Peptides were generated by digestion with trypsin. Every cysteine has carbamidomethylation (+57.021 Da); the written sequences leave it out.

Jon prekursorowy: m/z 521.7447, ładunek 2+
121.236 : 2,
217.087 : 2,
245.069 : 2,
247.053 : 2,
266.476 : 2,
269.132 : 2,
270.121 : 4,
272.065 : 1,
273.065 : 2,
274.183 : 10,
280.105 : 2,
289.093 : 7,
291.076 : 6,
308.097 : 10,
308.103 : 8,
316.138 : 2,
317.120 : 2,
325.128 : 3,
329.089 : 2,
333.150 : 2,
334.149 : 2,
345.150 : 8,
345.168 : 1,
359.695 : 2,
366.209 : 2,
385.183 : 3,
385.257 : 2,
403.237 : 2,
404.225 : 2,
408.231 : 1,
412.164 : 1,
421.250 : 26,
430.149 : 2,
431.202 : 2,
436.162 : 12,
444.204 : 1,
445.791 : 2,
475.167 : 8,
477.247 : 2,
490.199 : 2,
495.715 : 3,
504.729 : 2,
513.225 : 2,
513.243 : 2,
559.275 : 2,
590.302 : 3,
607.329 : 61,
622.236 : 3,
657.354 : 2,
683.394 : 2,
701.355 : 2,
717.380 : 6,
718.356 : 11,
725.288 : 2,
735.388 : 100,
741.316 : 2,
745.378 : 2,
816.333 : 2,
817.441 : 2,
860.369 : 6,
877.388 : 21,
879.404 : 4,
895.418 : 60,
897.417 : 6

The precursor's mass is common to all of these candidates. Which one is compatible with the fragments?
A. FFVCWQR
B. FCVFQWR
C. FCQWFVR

Choice C, FCQWFVR. The b and y ion matches total 1 for A, 3 for B and 8 for C.

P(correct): 0.99
Annotated peaks:
y2	274.183
y3	421.250
y4	607.329
y5	735.388
y6	895.418
b2	308.103
b3	436.162
b4	622.236
y3-NH3	404.225
y4-NH3	590.302
y5-NH3	718.356
a2	280.105
prec-NH3²⁺	513.225
int. CQ	289.093
int. WF	334.149
int. CQW	475.167